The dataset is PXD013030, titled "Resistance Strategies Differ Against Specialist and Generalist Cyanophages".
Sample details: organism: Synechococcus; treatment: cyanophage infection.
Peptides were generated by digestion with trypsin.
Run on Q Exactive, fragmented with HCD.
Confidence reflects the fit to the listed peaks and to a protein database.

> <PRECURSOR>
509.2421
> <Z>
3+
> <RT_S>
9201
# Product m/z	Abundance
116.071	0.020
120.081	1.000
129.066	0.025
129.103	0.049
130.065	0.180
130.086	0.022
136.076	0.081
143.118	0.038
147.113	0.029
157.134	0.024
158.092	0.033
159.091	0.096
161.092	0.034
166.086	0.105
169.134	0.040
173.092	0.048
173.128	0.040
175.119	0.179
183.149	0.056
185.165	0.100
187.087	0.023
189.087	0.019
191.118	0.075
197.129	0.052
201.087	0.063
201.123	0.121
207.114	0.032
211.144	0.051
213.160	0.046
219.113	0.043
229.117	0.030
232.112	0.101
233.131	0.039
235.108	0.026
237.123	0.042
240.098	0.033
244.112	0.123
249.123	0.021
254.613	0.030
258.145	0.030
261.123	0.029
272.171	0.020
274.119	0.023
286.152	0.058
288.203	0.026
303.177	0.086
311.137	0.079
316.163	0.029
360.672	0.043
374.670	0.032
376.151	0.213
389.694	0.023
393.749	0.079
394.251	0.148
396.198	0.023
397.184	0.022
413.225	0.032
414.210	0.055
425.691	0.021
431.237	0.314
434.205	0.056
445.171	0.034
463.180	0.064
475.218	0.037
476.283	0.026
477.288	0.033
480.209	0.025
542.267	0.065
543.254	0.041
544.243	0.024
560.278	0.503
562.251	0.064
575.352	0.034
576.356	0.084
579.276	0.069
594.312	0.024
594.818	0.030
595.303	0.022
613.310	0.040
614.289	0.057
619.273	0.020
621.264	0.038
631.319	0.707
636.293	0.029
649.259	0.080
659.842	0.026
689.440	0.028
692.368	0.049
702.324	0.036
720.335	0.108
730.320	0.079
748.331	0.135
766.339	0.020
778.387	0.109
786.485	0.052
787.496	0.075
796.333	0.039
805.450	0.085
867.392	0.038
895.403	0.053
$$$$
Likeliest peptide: VPYDSWFAEQQR
Assignment confidence: firm, 99%
Competing matches: none in contention
Molecular formula: C70H96N18O21; Theoretical neutral mass: 1524.6997 Da; Observed mass: 1524.704 Da; Peptide ends: one end was not made by the enzyme; Order not shown by the fragments: V1-P2, Y3-D4
Interpreted peaks: 120.081 is imm(F); 631.319 is y5; 560.278 is y4; 431.237 is y3; 376.151 is int. PYD; 175.119 is y1; 748.331 is b6; 778.387 is y6; 720.335 is a6; 159.091 is imm(W); 303.177 is y2; 136.076 is imm(Y); 649.259 is int. PYDSW; 730.320 is b6-H2O; 191.118 is int. FA-CO; 542.267 is y4-H2O; 463.180 is int. PYDS; 562.251 is b5; 201.087 is int. AE; 286.152 is y2-NH3; 614.289 is y5-NH3; 414.210 is y3-NH3; 895.403 is b7; 197.129 is b2; 173.092 is int. AE-CO; 219.113 is int. FA; 543.254 is y4-NH3; 169.134 is a2; 613.310 is y5-H2O; 233.131 is int. PY-CO; 796.333 is int. PYDSWF; 475.218 is b4; 158.092 is y1-NH3; 413.225 is y3-H2O; 261.123 is int. PY; 316.163 is y5++; 544.243 is b5-H2O; 389.694 is y6++; 274.119 is int. SW